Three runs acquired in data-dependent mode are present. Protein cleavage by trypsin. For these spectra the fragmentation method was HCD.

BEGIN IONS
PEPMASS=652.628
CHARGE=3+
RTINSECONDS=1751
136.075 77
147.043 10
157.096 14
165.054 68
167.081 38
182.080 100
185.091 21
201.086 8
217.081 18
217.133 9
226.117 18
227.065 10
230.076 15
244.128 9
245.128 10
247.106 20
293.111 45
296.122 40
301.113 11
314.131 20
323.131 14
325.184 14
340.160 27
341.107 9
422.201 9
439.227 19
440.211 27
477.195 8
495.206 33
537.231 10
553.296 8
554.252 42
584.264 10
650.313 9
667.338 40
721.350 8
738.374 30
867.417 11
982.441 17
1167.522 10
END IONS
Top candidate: NPQVDIAEDNAFFPSEY (prob. 99%)
Modified residues: none | Molecular formula: C88H122N20O31 | Share of listed intensity explained: 85% | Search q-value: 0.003 | Specificity: one end was not made by the enzyme | Residues whose order the peaks leave open: N1-Q3, N10-A11, P14-E16
Fragment matches:
ion	m/z
imm Y	136.08
int(PS-CO)	157.10
int(PS-H2O)	167.08
y1	182.08
int(PS)	185.09
int(AE)	201.09
int(SE)	217.08
int(FP-CO)	217.13
int(PQ)	226.12
int(DN)	230.08
int(FP)	245.13
y2-H2O	293.11
int(PSE-H2O)	296.12
int(DNA)	301.11
int(PSE)	314.13
b3-NH3	323.13
int(PQV)	325.18
b3	340.16
b4-NH3	422.20
b4	439.23
int(PQVD)	440.21
y4-H2O	477.20
y4	495.21
b5-NH3	537.23
int(PQVDI)	553.30
b5	554.25
b6-NH3	650.31
b6	667.34
b7-NH3	721.35
b7	738.37
b8	867.42
b9	982.44
b11	1167.52